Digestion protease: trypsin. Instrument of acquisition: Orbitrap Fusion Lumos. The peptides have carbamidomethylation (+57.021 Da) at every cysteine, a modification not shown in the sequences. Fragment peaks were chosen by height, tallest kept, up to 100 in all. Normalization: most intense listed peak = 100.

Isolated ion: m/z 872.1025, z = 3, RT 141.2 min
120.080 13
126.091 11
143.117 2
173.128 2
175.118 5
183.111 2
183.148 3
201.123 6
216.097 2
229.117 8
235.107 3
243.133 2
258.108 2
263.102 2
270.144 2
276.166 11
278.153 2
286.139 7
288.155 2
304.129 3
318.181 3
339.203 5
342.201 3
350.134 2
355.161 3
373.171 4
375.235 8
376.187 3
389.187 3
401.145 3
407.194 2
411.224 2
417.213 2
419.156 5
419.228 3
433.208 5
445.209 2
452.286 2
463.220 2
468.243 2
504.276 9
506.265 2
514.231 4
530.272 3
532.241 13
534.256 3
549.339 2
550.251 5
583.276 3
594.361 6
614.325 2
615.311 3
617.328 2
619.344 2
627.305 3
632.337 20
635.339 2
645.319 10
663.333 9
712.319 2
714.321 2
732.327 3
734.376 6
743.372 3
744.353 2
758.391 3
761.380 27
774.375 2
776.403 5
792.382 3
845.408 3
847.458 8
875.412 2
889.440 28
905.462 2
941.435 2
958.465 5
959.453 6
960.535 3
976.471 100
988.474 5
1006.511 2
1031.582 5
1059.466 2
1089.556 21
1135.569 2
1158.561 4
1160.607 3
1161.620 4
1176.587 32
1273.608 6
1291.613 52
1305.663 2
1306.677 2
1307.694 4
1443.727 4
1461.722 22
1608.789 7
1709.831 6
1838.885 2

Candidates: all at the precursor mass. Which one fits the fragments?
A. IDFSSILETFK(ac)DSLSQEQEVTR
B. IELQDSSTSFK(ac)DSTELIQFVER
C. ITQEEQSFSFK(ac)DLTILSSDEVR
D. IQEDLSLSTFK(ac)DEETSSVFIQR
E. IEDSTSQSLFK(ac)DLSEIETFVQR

Answer: A
Match counts for b and y ions: 22 for A, 2 for B, 2 for C, 1 for D and 2 for E.

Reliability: 90%
Matched peaks: {"y8": 976.471, "y11": 1291.613, "y10": 1176.587, "y7": 889.440, "y6": 761.380, "y12": 1461.722, "y9": 1089.556, "y5": 632.337, "b5-H2O": 532.241, "immonium F": 120.080, "immonium K(ac)-NH3": 126.091, "y2": 276.166, "b6-H2O": 645.319, "b6": 663.333, "y4": 504.276, "b2": 229.117, "y3": 375.235, "y13": 1608.789, "int. K(ac)D": 286.139, "y14": 1709.831, "y8-NH3": 959.453, "a2": 201.123, "y11-H2O": 1273.608, "b5": 550.251, "y1": 175.118, "y8-H2O": 958.465, "int. FK(ac)D": 433.208, "int. K(ac)DS": 373.171, "b3": 376.187, "int. TFK(ac)D": 534.256, "y5-NH3": 615.311, "int. FS": 235.107, "int. K(ac)DS-H2O": 355.161, "int. TFK(ac)": 419.228, "y6-H2O": 743.372, "int. FK(ac)": 318.181, "int. SSI-H2O": 270.144, "y15": 1838.885, "b9": 1006.511, "int. LE": 243.133, "b10-H2O": 1135.569, "int. SQ": 216.097, "a6": 635.339, "int. DFS": 350.134, "b11-H2O isotope": 1306.677, "int. DF": 263.102, "b8": 905.462, "y6-NH3": 744.353, "b11-H2O": 1305.663, "b4": 463.220, "int. QE": 258.108, "b4-H2O": 445.209, "immonium K(ac)": 143.117, "int. SSI": 288.155, "y5-H2O": 614.325}